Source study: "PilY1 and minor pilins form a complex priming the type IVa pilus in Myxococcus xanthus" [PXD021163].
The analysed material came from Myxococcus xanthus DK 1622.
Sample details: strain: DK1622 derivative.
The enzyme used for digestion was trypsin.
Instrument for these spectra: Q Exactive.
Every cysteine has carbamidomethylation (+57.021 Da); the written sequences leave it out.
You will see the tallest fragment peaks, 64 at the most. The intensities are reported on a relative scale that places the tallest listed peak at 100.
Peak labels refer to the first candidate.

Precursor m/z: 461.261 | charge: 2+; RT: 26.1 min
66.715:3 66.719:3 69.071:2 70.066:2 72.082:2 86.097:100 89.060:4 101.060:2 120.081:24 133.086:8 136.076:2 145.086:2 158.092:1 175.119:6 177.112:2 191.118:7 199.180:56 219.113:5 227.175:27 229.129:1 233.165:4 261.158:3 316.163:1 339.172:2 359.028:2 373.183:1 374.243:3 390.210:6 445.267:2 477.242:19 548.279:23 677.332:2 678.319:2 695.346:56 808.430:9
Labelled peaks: 175.12 y(1); 390.21 y(4); 477.24 y(5); 548.28 y(6); 695.35 y(7); 808.43 y(8); 227.18 b(2); 374.24 b(3); 158.09 y(1)-NH3; 229.13 y(2)-NH3; 316.16 y(3)-NH3; 373.18 y(4)-NH3; 677.33 y(7)-H2O; 678.32 y(7)-NH3; 339.17 y(7)-H2O^2; 199.18 a(2); 191.12 int FA-CO; 219.11 int FA; 233.17 int LF-CO; 261.16 int LF; 86.10 Imm-L/I; 120.08 Imm-F
Best hit: ILFASGSAR, probability 99%
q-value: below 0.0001
Protein: Chemotaxis protein MotB (MXAN_0855, Q1DE07)
Location: 158-166
Residues the ladder does not order: G6-A8